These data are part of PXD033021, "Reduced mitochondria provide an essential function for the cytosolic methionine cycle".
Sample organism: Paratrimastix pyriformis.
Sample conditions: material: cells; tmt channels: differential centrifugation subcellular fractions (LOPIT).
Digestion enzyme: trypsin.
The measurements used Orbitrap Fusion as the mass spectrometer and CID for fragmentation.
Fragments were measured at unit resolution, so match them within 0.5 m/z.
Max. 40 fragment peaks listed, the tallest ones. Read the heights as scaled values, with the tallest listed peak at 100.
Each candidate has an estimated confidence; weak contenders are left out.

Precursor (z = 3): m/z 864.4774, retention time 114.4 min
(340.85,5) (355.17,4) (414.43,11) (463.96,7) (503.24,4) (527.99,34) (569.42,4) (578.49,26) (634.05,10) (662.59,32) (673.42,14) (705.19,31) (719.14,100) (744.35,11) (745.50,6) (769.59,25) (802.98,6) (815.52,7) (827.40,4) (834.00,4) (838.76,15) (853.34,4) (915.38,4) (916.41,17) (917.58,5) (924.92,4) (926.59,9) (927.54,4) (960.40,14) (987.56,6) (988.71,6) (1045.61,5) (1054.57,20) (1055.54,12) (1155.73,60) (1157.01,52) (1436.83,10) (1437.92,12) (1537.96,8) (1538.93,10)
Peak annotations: 503.24 = y4, 673.42 = y6 +GI, 744.35 = y7 +A, 815.52 = y8 +A, 916.41 = y9 +T, 987.56 = y10 +A, 1155.73 = y12 +PA, 578.49 = y12^2, 1537.96 = y16, 769.59 = y16^2, 340.85 = b4^2, 827.40 = b5 +F, 926.59 = b6 +V, 463.96 = b6^2, 1054.57 = b7 +Q, 527.99 = b7^2, 634.05 = b9^2 +PD, 662.59 = b10^2 +G, 1436.83 = b11 +L, 719.14 = b11^2, 802.98 = b13^2 +PA, 838.76 = b14^2 +A, 924.92 = b16^2 +TA, 960.40 = b17^2 +A, 569.42 = y12-H2O^2, 414.43 = b2 or b5^2, 745.50 = y7 13C, 917.58 = y9 13C, 927.54 = b6 13C, 1055.54 = b7 13C
Best match: (+229.16)-IAHEFVQPDGLPAATAAGINTIR (secure, 99%)
Elemental formula: C113[13C]4H188N31[15N]O34
Monoisotopic mass: 2590.4070 Da
Matched intensity: 79%
From protein: Protein SDA1 (PAPYR_3715, A0ABQ8UTD5)
Organism: Paratrimastix pyriformis
Measured neutral mass: 2590.410 Da
Residues the ladder does not order: I1-E4, P8-D9, P12-A13, G18-I19, N20-R23